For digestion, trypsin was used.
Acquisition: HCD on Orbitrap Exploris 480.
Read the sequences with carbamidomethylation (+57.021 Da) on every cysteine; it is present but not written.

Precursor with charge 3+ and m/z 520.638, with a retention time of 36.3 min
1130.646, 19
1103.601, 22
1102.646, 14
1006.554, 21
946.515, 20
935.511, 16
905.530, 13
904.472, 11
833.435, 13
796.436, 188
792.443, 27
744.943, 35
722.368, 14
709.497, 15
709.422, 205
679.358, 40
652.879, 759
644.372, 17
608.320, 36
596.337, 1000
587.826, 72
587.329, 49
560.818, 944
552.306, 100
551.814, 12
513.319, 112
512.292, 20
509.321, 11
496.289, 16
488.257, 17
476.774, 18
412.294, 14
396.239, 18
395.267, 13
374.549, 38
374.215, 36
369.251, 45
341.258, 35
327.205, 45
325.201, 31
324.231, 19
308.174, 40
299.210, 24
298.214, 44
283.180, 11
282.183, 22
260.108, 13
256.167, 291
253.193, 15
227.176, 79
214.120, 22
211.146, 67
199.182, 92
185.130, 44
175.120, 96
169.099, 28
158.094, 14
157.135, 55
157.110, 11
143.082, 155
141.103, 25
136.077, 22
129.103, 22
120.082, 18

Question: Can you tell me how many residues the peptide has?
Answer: It has 16 residues.

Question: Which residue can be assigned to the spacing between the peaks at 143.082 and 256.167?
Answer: With a residue mass of 113.084, leucine or isoleucine (L/I) matches the gap of 113.085.

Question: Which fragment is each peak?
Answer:
m/z 175.12: y1
m/z 513.32: y5
m/z 796.44: y8
m/z 476.77: y9++
m/z 512.29: y10++
m/z 560.82: y11++
m/z 596.34: y12++
m/z 652.88: y13++
m/z 709.42: y14++
m/z 744.94: y15++
m/z 143.08: b2
m/z 256.17: b3
m/z 369.25: b4
m/z 157.11: y1-H2O
m/z 158.09: y1-NH3
m/z 496.29: y5-NH3
m/z 935.51: y9-NH3
m/z 1006.55: y10-NH3
m/z 1103.60: y11-NH3
m/z 551.81: y11-H2O++
m/z 552.31: y11-NH3++
m/z 587.33: y12-H2O++
m/z 587.83: y12-NH3++
m/z 644.37: y13-NH3++
m/z 341.26: a4
m/z 141.10: internal-AP-CO
m/z 157.14: internal-AL-CO
m/z 169.10: internal-AP
m/z 185.13: internal-AL
m/z 199.18: internal-LL-CO
m/z 227.18: internal-LL
m/z 282.18: internal-LAP
m/z 298.21: internal-ALL
m/z 325.20: internal-PAR
m/z 395.27: internal-LLAP
m/z 396.24: internal-APAR
m/z 608.32: internal-PARPGE

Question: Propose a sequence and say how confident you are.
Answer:
* AALLAPARPGEPAGLR 99%

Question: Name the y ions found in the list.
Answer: y1, y5, y8, y9, y10, y11, y12, y13, y14 and y15.

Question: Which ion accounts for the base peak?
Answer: m/z 596.337, ion y12++, the last 12 residues (APARPGEPAGLR), charge 2+.

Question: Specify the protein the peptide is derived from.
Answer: E3 ubiquitin-protein ligase (LOC113498820, A0A7E5W2M6), residues 1625 to 1640.

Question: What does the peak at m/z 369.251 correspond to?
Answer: At m/z 369.251: b4, corresponding to the first 4 residues (AALL), charge 1+.